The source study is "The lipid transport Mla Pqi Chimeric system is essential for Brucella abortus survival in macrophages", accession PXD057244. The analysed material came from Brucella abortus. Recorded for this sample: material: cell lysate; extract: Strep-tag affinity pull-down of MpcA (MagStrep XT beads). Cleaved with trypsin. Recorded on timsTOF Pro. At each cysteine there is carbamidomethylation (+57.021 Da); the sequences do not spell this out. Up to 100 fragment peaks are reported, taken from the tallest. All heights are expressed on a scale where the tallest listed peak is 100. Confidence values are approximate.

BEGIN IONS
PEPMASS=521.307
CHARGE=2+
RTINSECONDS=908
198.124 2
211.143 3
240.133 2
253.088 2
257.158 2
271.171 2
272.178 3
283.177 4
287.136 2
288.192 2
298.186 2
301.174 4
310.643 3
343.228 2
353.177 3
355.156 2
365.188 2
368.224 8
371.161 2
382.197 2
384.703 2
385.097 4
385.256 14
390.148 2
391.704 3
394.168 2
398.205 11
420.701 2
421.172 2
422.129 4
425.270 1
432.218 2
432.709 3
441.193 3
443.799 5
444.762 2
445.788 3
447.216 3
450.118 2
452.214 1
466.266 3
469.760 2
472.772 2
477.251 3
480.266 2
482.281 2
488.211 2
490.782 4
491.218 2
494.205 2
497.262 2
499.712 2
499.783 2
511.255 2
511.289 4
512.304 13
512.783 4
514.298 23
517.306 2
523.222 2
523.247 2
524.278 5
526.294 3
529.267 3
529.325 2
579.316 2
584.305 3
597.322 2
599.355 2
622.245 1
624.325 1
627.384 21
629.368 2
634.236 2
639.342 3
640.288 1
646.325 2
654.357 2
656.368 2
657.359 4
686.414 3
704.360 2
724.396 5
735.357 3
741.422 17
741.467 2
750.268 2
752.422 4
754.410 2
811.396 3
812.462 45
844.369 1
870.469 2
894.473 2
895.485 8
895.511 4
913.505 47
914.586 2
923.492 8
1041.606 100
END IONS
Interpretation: KTANIEPLR
Match confidence: very high
Modifications: none
Calculated mass: 1040.5978 Da
Intensity explained: 61%
Cleavages seen: 7 of 8
Species: Brucella abortus
Precursor neutral mass: 1040.599 Da
Matched peaks: 211.143 int(PL); 283.177 b3-18; 287.136 int(TAN); 368.224 y3-17; 385.256 y3; 398.205 b4-17; 511.289 b5-17; 512.304 prec-18^2+; 514.298 y4; 627.384 y5; 639.342 b6-18; 657.359 b6; 724.396 y6-17; 741.422 y6; 754.410 b7; 812.462 y7; 913.505 y8; 1041.606 prec